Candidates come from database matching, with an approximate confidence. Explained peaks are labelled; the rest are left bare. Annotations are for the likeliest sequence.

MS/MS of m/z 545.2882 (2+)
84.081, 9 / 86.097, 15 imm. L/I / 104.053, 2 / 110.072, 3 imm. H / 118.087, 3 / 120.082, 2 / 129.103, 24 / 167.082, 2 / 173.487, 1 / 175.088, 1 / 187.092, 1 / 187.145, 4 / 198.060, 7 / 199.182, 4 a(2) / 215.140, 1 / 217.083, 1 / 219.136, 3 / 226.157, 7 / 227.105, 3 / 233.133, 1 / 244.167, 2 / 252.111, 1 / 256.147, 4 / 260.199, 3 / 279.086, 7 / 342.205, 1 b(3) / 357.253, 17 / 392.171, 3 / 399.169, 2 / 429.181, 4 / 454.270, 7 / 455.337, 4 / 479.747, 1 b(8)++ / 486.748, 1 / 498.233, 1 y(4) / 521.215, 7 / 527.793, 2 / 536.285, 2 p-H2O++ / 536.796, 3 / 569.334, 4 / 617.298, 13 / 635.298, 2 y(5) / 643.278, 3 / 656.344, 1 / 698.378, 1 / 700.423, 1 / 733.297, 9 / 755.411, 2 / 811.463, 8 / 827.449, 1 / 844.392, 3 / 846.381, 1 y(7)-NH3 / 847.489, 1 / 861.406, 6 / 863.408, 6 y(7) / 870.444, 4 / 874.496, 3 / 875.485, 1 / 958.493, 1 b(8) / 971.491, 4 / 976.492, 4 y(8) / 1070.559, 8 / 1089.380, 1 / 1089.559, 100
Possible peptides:
1. LIDLHNHDL: highly likely, 90%
PTMs: none | Calculated mass: 1088.5615 Da | Precursor error: +0.4 ppm | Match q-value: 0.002 | Residues the ladder does not order: N6-D8

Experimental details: organism=Homo sapiens. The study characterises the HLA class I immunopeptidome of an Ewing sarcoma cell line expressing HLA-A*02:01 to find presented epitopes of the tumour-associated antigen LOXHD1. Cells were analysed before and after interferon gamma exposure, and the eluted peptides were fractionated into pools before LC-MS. HLA-I complexes from SK-N-MC/HLA-A*02:01 cells were immunoprecipitated (bb7.2 then w6/32) and acid-eluted. Peptides were fractionated on monolithic C18 RP-HPLC into pools, then analysed label-free on an Orbitrap Fusion. Conditions of this sample: run type: fraction series; strain: SK-N-MC expressing HLA-A*02:01; material: cells; health: Ewing sarcoma; treatment: untreated; extract: HLA class I peptides (bb7.2 immunoprecipitation); fraction: 2. A protease was not used on the sample before the peptides were measured. The mass spectrometer used for acquisition was Orbitrap Fusion.